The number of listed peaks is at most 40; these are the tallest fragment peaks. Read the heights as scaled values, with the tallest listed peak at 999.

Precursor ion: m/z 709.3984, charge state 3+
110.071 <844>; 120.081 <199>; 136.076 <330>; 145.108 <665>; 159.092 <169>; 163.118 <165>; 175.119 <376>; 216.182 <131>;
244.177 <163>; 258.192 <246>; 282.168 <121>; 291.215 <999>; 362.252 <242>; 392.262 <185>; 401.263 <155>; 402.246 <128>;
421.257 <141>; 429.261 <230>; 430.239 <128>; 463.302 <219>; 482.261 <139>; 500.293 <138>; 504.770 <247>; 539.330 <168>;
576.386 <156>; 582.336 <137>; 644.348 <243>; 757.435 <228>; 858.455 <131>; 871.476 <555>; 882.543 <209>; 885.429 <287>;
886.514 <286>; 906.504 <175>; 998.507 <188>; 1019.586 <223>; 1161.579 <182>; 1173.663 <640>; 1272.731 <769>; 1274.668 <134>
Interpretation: [iTRAQ4plex]-AGGVASGLNHVLTNDLTAK[iTRAQ4plex]
Confidence: 0.99
Also possible: none in contention
Mods: an iTRAQ 4-plex tag on the N-terminus and an iTRAQ 4-plex tag on K19
Calculated mass: 2125.1735 Da
Precursor mass error: -0.1 ppm
Share of listed intensity explained: 48%
From protein: Scinderin (Scin, Q60604)
Location: 119-137
Species: Mus musculus
Peak assignments:
110.071 <844> <immonium H>; 120.081 <199> <unknown>; 136.076 <330> <unknown>; 145.108 <665> <intact tag>; 159.092 <169> <unknown>; 163.118 <165> <unknown>; 175.119 <376> <unknown>; 216.182 <131> <unknown>;
244.177 <163> <unknown>; 258.192 <246> <unknown>; 282.168 <121> <unknown>; 291.215 <999> <y1>; 362.252 <242> <y2>; 392.262 <185> <unknown>; 401.263 <155> <a4>; 402.246 <128> <unknown>;
421.257 <141> <unknown>; 429.261 <230> <b4>; 430.239 <128> <unknown>; 463.302 <219> <y3>; 482.261 <139> <unknown>; 500.293 <138> <b5>; 504.770 <247> <b10^2+>; 539.330 <168> <unknown>;
576.386 <156> <y4>; 582.336 <137> <unknown>; 644.348 <243> <b7>; 757.435 <228> <b8>; 858.455 <131> <unknown>; 871.476 <555> <b9>; 882.543 <209> <unknown>; 885.429 <287> <unknown>;
886.514 <286> <unknown>; 906.504 <175> <y7>; 998.507 <188> <unknown>; 1019.586 <223> <y8>; 1161.579 <182> <unknown>; 1173.663 <640> <unknown>; 1272.731 <769> <unknown>; 1274.668 <134> <unknown>

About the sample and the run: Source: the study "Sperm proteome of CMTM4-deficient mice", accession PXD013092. The specimen is from Mus musculus. Sample details: material: sperm; itraq mix: Cmtm4 knockout and wild type. Protein cleavage by trypsin. The data come from Q Exactive.